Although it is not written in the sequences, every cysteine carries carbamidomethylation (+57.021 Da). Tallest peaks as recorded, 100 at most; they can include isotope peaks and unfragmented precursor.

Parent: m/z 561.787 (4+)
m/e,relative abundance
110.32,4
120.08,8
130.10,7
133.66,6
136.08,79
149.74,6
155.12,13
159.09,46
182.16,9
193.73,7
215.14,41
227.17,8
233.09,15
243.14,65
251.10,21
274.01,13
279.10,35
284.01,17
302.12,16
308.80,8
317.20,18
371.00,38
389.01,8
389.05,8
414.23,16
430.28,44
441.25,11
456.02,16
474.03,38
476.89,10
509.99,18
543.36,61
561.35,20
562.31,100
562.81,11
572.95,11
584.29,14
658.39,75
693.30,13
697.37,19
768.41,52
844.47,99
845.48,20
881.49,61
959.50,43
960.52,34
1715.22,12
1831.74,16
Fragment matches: y3 = 317.20; y4 = 430.28; y5 = 543.36; y6 = 658.39; y7 = 844.47; y8 = 959.50; y7-17(2+) = 414.23; internal LL = 227.17; internal YD-28 = 251.10; internal YD = 279.10; internal DW = 302.12; Imm-F = 120.08; Imm-Y = 136.08; Imm-W = 159.09; y7 13C = 845.48
Proposed peptide: (carb)-KLGEFFQTKYDWDLLAAR [fairly high, 90%]
Modified residues: carbamylation on the N-terminus | Chemical formula: C105H154N26O29 | Share of listed intensity explained: 45% | Bonds covered: 6 of 17

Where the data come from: The material is from Homo sapiens. The sample was digested using trypsin. How were the ions fragmented? By HCD.